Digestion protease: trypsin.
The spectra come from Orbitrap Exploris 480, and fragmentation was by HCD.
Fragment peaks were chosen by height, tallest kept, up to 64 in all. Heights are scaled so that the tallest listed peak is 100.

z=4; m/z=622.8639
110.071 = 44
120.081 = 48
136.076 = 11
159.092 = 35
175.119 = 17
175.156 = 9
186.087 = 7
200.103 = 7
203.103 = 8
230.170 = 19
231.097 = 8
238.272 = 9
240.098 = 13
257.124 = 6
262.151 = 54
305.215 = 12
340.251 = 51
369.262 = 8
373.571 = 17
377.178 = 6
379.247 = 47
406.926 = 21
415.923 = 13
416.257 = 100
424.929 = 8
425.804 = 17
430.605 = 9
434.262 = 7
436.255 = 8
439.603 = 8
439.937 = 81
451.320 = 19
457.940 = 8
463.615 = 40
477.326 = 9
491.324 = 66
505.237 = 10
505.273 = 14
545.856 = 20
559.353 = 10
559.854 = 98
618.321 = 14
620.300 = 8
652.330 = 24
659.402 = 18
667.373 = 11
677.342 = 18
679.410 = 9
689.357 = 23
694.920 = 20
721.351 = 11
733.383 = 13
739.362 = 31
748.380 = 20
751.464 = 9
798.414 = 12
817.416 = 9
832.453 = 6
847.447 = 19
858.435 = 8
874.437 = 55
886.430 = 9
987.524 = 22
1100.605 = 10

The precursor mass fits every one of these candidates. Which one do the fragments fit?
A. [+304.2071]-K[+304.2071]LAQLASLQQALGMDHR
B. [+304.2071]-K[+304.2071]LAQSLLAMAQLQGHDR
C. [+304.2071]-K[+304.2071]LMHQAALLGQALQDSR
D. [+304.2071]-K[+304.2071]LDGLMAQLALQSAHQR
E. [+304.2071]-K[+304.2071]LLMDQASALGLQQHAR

Final answer: C, [+304.2071]-K[+304.2071]LMHQAALLGQALQDSR. Matched b and y ions per candidate: 3 for A, 3 for B, 21 for C, 4 for D and 3 for E.

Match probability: 0.99
Peak identities:
| m/z | ion |
|---|---|
| 110.071 | Imm-H |
| 175.119 | y1 |
| 186.087 | internal-GQ |
| 200.103 | internal-QA |
| 257.124 | internal-GQA |
| 262.151 | y2 |
| 305.215 | cleaved tag |
| 369.262 | b1^2 |
| 373.571 | b4^3 |
| 377.178 | y3 |
| 416.257 | b5^3 |
| 425.804 | b2^2 |
| 439.937 | b6^3 |
| 463.615 | b7^3 |
| 491.324 | b3^2 |
| 505.237 | y4 |
| 559.854 | b4^2 |
| 618.321 | y5 |
| 659.402 | b6^2 |
| 689.357 | y6 |
| 694.920 | b7^2 |
| 751.464 | b8^2 |
| 817.416 | y7 |
| 874.437 | y8 |
| 987.524 | y9 |
| 1100.605 | y10 |